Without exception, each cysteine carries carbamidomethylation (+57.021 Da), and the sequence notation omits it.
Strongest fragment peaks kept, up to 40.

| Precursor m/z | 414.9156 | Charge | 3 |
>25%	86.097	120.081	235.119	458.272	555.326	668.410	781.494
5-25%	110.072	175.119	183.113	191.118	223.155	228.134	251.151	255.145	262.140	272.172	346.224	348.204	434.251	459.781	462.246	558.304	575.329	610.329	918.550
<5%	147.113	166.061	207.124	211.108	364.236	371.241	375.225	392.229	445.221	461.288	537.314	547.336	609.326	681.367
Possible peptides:
  INPHLLPSVPR, almost certain
Theoretical neutral mass: 1241.7244 Da
Intensity explained: 84%
Cleavages seen: 9 of 10
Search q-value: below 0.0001
Residues whose order the peaks leave open: I1-N2
What each peak is:
86.097  Imm-L/I
110.072  Imm-H
175.119  y1
207.124  int. PH-CO
211.108  b2-NH3
223.155  int. HL-CO
228.134  b2
235.119  int. PH
251.151  int. HL
255.145  y2-NH3
272.172  y2
348.204  int. PHL
364.236  int. HLL
371.241  y3
434.251  a4
445.221  b4-NH3
458.272  y4
459.781  y8 2+
461.288  int. PHLL
462.246  b4
537.314  y5-H2O
547.336  a5
555.326  y5
558.304  b5-NH3
575.329  b5
668.410  y6
781.494  y7
918.550  y8

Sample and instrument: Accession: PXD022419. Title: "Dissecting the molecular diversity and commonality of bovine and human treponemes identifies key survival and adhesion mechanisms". Recorded for this sample: organism: Treponema phagedenis; material: cell pellet. The proteins were cleaved with trypsin. Analysis was carried out on Q Exactive.